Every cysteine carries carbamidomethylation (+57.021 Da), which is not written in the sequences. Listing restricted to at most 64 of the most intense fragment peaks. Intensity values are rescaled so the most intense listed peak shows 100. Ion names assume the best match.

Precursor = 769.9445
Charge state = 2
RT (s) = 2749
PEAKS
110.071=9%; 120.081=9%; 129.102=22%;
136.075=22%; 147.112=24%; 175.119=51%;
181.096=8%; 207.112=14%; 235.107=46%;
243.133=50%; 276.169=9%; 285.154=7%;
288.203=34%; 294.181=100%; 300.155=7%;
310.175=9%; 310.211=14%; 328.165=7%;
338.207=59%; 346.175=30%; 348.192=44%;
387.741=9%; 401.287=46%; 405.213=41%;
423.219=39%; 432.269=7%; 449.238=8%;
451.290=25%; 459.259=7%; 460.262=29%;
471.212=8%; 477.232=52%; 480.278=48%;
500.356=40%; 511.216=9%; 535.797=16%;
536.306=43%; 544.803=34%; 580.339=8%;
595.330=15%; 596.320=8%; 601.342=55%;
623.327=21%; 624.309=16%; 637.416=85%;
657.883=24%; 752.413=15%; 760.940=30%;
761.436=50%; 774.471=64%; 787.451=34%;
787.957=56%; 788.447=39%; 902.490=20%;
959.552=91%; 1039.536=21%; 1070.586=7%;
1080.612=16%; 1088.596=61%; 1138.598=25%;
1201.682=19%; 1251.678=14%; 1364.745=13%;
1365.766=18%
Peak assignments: 175.119 y1, 288.203 y2, 401.287 y3, 500.356 y4, 637.416 y5, 774.471 y6, 387.741 y6++, 959.552 y8, 480.278 y8++, 1088.596 y9, 544.803 y9++, 1201.682 y10, 601.342 y10++, 657.883 y11++, 338.207 b3, 451.290 b4, 580.339 b5, 1039.536 b9, 1138.598 b10, 1251.678 b11, 1070.586 y9-H2O, 535.797 y9-H2O++, 207.112 b2-H2O, 310.211 a3, 760.940 p-H2O++, 761.436 p-NH3++, 243.133 LE internal, 300.155 LEG internal, 110.071 immonium H
Peptide: [-17.0265]-QLILEGQHHVILR, 0.99
Molecular formula: C70H115N21O18
Calculated mass: 1537.8729 Da
Bond coverage: 10 of 12
Organism: Homo sapiens
Order not fixed by the main ion series: Q1-L2, G6-Q7

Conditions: The sample was obtained from Homo sapiens. Digested with trypsin. Precursor fragmentation: HCD.